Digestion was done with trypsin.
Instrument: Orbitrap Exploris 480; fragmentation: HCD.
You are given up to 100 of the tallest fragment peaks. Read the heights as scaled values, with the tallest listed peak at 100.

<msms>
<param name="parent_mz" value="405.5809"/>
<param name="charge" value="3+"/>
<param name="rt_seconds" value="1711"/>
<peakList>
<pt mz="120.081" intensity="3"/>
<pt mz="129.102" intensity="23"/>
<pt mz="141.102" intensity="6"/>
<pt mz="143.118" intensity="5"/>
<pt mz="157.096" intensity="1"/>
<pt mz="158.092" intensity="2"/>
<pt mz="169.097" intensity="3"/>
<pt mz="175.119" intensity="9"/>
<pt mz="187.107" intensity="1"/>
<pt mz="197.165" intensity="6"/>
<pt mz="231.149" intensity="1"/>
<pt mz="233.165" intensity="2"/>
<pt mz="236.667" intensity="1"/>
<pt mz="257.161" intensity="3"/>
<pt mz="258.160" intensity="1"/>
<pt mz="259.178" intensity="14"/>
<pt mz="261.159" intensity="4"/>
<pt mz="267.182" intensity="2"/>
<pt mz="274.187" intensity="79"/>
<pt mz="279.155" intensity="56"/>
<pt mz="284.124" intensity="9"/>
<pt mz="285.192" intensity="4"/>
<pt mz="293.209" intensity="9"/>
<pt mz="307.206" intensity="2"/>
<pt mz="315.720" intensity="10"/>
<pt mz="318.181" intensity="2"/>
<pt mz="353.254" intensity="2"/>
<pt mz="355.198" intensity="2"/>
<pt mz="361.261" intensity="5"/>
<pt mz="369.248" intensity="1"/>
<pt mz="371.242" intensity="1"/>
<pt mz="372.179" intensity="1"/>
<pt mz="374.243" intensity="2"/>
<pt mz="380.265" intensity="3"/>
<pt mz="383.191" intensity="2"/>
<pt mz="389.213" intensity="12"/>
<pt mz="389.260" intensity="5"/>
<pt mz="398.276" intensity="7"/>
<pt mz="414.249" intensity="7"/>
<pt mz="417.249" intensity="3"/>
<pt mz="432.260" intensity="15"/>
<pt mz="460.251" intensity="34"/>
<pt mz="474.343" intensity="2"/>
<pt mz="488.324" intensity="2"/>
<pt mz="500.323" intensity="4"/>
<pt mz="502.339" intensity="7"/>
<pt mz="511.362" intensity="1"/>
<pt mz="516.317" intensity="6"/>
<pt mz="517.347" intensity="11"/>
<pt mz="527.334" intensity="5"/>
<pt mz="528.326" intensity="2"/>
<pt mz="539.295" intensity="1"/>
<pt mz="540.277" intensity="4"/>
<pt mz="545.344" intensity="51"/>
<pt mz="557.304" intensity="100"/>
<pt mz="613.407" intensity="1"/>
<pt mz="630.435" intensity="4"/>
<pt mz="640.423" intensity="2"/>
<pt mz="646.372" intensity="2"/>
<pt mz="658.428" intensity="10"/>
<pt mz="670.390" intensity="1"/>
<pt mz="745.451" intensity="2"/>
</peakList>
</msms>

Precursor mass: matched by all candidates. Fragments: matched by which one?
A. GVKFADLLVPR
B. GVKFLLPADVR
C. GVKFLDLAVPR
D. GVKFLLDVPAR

Option B: GVKFLLPADVR. Matched b and y fragment ions: 5 for A, 12 for B, 7 for C and 9 for D.

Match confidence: confident
Labelled peaks:
175.119 → y1
274.187 → y2
389.213 → y3
460.251 → y4
557.304 → y5
279.155 → y5^2
670.390 → y6
157.096 → b2
285.192 → b3
432.260 → b4
545.344 → b5
658.428 → b6
158.092 → y1-NH3
257.161 → y2-NH3
539.295 → y5-H2O
540.277 → y5-NH3
267.182 → b3-H2O
414.249 → b4-H2O
527.334 → b5-H2O
640.423 → b6-H2O
129.102 → a2
517.347 → a5
630.435 → a6
141.102 → internal PA-CO
169.097 → internal PA
233.165 → internal FL-CO
261.159 → internal FL
284.124 → internal PAD
374.243 → internal FLL
383.191 → internal PADV
488.324 → internal VKFL
502.339 → internal KFLL
120.081 → Imm-F